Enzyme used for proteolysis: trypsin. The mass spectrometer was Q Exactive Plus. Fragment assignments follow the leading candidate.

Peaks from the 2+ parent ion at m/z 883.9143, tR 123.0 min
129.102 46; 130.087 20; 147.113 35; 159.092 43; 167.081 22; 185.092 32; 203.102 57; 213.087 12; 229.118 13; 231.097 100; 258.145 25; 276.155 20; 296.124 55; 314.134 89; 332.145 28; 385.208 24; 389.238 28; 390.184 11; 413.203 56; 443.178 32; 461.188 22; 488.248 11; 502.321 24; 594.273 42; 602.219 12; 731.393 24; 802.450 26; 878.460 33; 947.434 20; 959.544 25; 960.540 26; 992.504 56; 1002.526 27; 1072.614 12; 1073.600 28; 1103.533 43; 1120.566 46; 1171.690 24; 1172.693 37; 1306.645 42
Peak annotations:
- 231.097: b2
- 314.134: b3-H2O
- 203.102: a2
- 992.504: y8
- 129.102: y1-H2O
- 1120.566: y9
- 159.092: imm W
- 1103.533: y9-NH3
- 1306.645: y10
- 147.113: y1
- 878.460: y7
- 443.178: b4-H2O
- 389.238: y3
- 332.145: b3
- 258.145: y2-H2O
- 731.393: y6
- 502.321: y4
- 461.188: b4
- 276.155: y2
- 130.087: y1-NH3
- 229.118: internal-DI
- 213.087: b2-H2O
Candidate peptides:
* TETEWQNFNDIIEK (99%)
Chemical formula: C78H115N19O28
Precursor error: -1.0 ppm
Share of listed intensity explained: 63%
Bonds covered: 11 of 13
Protein: Tryptophan-rich protein (PBANKA_0524300, A0A509AJ75)
Protein's organism: Plasmodium berghei
Residues whose order the peaks leave open: T1-E2, N9-D10